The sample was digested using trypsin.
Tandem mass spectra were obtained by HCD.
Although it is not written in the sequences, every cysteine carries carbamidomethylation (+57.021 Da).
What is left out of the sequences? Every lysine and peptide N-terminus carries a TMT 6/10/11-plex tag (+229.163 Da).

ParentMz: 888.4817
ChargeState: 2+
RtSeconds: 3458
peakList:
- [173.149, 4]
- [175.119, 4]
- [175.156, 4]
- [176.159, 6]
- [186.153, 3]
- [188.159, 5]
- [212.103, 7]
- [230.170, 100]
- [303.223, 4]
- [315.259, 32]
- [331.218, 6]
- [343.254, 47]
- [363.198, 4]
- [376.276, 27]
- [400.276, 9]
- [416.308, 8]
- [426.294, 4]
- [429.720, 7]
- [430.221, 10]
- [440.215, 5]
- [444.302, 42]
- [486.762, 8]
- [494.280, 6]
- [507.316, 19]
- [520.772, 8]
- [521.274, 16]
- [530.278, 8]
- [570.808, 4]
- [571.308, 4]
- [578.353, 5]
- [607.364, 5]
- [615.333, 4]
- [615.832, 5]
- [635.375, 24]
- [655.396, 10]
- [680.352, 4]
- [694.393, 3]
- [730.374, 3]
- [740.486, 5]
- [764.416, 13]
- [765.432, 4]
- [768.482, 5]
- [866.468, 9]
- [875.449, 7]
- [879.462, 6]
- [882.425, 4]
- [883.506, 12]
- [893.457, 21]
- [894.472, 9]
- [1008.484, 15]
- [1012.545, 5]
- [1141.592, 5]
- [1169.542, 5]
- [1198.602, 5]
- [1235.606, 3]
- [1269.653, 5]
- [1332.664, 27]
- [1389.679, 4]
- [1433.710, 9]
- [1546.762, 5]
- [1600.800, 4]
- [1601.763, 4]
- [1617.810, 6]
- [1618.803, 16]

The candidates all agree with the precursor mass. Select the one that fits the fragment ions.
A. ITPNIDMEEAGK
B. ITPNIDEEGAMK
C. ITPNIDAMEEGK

B; ITPNIDEEGAMK.

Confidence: 99%
Marked peaks: 212.103 (internal PN), 230.170 (whole tag), 315.259 (a1), 343.254 (b1), 376.276 (y1), 416.308 (a2), 426.294 (b2-H2O), 440.215 (internal PNID), 444.302 (b2), 507.316 (y2), 578.353 (y3), 635.375 (y4), 655.396 (b4), 740.486 (a5), 764.416 (y5), 768.482 (b5), 875.449 (y6-H2O), 883.506 (b6), 893.457 (y6), 1008.484 (y7), 1012.545 (b7), 1141.592 (b8), 1198.602 (b9), 1235.606 (y9), 1269.653 (b10), 1332.664 (y10), 1433.710 (y11)
Likely also present: TYLSAEYNLETSR [z=2] - 175.119 (y1), 363.198 (y3), 494.280 (b2), 607.364 (b3), 694.393 (b4), 765.432 (b5), 882.425 (y7), 894.472 (b6), 1169.542 (y10)